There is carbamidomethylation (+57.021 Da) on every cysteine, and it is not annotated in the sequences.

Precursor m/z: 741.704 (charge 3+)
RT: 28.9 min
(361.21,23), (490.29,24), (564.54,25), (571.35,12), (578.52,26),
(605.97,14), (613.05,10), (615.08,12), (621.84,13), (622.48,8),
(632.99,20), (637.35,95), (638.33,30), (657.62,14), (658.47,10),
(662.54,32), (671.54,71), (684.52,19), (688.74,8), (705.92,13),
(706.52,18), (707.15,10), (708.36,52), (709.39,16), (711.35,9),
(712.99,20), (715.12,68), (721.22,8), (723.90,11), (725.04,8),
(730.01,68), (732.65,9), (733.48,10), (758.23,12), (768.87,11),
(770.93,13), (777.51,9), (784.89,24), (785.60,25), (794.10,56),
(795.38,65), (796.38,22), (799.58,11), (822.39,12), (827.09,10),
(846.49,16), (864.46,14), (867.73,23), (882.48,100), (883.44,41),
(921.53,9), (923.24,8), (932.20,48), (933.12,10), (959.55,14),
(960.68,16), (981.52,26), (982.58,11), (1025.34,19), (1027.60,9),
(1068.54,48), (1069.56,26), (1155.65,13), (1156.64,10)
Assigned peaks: y3 at 361.21, y4 at 490.29, y5 at 637.35, y6 at 708.36, y7 at 795.38, y8 at 882.48, y9 at 981.52, y10 at 1068.54, y12++ at 632.99, y13++ at 712.99, y15++ at 827.09, b5 at 571.35, b6 at 684.52, b7 at 799.58, b8 at 959.55, b10 at 1155.65, b10++ at 578.52, b11++ at 621.84, b12++ at 671.54, b13++ at 715.12, b15++ at 794.10, b16++ at 867.73, b17++ at 932.20, b18++ at 960.68, b19++ at 1025.34, y8-H2O at 864.46, b11-H2O++ at 613.05, b12-H2O++ at 662.54, b13-H2O++ at 705.92, b17-H2O++ at 923.24, y5 13C at 638.33, y6 13C at 709.39, y7 13C at 796.38, y8 13C at 883.44, y9 13C at 982.58, y10 13C at 1069.56, b10 13C at 1156.64
Interpretation: IKVTEIDCPVSVSSAFEGER, 99%
Explained intensity: 74%
Bonds covered: 14 of 19
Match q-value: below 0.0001
Neutral mass: 2222.090 Da

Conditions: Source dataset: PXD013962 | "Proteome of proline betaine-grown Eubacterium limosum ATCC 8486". Derived from Eubacterium limosum. The study asks which enzymes let the human gut acetogen Eubacterium limosum demethylate proline betaine to N-methyl proline. Cells grown on defined medium with proline betaine were profiled by proteomics, and the proteomes were compared with lactate-grown cells to find the proline betaine:tetrahydrofolate methyltransferase system. Conditions of this sample: strain: ATCC 8486; material: cells; medium: defined medium with 50 mM proline betaine; treatment: growth substrate proline betaine. Protein cleavage by trypsin. Mass spectrometer used: Orbitrap Fusion. Fragment tolerance: 0.5 m/z.